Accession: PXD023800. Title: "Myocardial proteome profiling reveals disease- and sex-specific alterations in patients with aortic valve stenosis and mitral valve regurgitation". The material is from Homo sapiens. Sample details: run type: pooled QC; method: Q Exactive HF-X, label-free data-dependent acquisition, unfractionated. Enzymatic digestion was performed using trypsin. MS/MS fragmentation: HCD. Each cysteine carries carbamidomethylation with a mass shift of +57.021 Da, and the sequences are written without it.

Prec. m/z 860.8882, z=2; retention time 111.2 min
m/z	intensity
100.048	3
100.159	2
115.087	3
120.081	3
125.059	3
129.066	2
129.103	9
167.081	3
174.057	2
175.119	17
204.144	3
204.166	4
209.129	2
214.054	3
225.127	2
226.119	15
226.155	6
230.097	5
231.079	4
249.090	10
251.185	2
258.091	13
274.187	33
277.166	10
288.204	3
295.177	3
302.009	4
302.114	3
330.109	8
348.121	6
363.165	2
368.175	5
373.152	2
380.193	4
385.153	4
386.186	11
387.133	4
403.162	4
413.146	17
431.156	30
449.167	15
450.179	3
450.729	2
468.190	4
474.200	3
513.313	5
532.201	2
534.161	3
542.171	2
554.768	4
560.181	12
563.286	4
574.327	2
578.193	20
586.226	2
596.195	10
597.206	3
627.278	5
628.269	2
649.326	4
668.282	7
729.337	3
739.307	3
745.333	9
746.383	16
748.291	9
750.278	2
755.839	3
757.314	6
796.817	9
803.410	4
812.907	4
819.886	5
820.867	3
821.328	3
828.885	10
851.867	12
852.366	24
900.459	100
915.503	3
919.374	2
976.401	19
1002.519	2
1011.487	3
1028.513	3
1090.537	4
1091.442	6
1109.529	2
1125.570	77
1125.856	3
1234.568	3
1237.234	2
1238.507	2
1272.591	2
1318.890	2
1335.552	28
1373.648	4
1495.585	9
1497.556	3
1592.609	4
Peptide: EW(diox)TM(ox)PQPGPPYDVR (probable, 90%)
Modifications: dioxidation on W2 and oxidation on M4 | Bond coverage: 10 of 13 | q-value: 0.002 | From protein: Myomesin-3 (MYOM3, Q5VTT5) | Observed mass: 1719.762 Da
Annotated peaks: 900.46: y8, 1125.57: y10, 274.19: y2, 431.16: b3-H2O, 852.37: precursor-NH3 2+, 578.19: b4-H2O, 175.12: y1, 746.38: y6, 226.12: int(PQ), 449.17: b3, 851.87: precursor-H2O 2+, 249.09: int(TM(ox)), 828.89: precursor-CH4SO 2+, 596.20: b4, 330.11: b2-H2O, 348.12: b2, 757.31: b6-CH4SO, 627.28: int(PGPPYD), 231.08: int(TM(ox)-H2O), 803.41: y7, 1373.65: y12, 649.33: y5, 380.19: int(PQPG), 563.29: y10 2+, 554.77: y10-NH3 2+, 1028.51: y9, 1011.49: y9-NH3, 474.20: int(TM(ox)PQ), 821.33: b6, 532.20: b4-CH4SO, 1272.59: y11, 450.73: y8 2+, 373.15: int(M(ox)PQ)